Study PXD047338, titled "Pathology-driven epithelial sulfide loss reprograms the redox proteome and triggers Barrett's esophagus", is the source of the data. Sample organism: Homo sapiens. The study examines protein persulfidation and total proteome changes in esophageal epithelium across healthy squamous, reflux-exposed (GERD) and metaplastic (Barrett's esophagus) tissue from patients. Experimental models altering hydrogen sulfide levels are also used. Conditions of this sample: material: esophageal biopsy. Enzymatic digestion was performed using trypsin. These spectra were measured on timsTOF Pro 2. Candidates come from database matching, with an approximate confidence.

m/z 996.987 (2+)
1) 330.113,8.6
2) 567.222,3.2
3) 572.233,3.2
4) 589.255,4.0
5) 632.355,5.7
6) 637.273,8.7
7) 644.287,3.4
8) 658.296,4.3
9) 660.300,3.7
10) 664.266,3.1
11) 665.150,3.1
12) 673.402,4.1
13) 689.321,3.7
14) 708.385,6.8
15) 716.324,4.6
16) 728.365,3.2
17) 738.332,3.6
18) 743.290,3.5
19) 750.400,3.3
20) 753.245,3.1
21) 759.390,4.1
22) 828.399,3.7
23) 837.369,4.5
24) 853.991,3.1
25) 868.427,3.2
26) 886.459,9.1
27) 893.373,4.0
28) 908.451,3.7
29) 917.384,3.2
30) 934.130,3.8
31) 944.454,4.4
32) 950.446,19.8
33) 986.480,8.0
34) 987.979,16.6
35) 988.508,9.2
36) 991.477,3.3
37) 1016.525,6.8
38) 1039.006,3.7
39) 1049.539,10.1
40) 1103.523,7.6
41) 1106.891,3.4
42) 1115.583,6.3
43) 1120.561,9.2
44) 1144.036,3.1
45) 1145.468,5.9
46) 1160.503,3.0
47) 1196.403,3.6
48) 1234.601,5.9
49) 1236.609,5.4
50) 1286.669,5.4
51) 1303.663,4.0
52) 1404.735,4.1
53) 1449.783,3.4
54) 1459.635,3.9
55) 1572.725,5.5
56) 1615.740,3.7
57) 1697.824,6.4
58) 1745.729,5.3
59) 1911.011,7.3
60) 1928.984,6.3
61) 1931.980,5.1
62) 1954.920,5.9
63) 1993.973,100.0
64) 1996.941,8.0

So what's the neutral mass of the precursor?
The neutral mass is 1991.959 Da, from (m/z − 1.00728) × 2.

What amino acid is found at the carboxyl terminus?
R (arginine).

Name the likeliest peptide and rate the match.
QM(+15.99)AEIAVNAVLTVADM(+15.99)ER
Est. probability: 98%
Other candidates: nothing close

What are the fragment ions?
b3-NH3	330.113
b5-NH3	572.233
b5	589.255
y5	637.273
b6	660.300
y14-H2O(2+)	750.400
y14(2+)	759.390
y7	837.369
y8-CH4SO	886.459
b9	944.454
y8	950.446
precursor-H2O(2+)	987.979
y9	1049.539
y10-NH3	1103.523
y10	1120.561
y11	1234.601
y13	1404.735